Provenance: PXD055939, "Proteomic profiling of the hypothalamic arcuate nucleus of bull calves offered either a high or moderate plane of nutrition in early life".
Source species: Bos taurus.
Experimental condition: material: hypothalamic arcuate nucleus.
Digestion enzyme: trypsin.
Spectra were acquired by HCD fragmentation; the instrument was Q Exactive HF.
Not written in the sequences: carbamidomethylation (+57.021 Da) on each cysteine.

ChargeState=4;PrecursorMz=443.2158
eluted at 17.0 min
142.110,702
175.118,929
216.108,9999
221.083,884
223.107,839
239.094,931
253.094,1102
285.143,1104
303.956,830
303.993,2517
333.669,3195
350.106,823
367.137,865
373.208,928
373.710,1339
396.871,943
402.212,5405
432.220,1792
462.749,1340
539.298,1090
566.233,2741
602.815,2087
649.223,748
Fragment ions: 175.118 [y1 +R], 432.220 [y4 +EGA], 285.143 [y5^2+ +H], 333.669 [y6^2+ +P], 602.815 [y11^2+], 402.212 [y11^3+], 566.233 [b5], 253.094 [int. HD], 367.137 [int. NHD], 539.298 [int. PGVRE]
Call: AQNHDPGVREPHEGAR
Certainty: fairly confident
Modifications: none
Precursor error: -0.7 ppm
Matched intensity: 47%
Backbone bonds with an ion: 5 of 15
Observed mass: 1768.834 Da
Residues whose order the peaks leave open: A1-D5, P6-E10, E13-A15